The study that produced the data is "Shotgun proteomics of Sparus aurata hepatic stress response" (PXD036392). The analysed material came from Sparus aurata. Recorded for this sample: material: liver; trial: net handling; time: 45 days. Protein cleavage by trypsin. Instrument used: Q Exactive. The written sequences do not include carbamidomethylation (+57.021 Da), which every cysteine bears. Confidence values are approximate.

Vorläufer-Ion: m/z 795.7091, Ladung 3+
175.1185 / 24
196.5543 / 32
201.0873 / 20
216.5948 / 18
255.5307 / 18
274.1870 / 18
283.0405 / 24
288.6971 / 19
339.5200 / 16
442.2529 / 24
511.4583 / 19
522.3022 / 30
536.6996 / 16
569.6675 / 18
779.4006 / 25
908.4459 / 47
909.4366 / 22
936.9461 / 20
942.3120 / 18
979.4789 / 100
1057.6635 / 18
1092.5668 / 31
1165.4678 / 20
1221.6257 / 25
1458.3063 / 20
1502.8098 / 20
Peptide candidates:
#1 MTGQNEGFTAQQLAEQETFVR (90%)
PTMs: none
Molecular formula: C101H157N29O36S
Explained intensity: 45%
Cleavages seen: 7 of 20
Source protein: Uridylate-specific endoribonuclease (ENDOU, A0A671TIF3)
Position in protein: 200-220
Order taken from the database: M1-Q12, Q16-E17, T18-F19
Marked peaks: y1 175.1185 | y2 274.1870 | y4 522.3022 | y6 779.4006 | y7 908.4459 | y8 979.4789 | y9 1092.5668 | internal AE 201.0873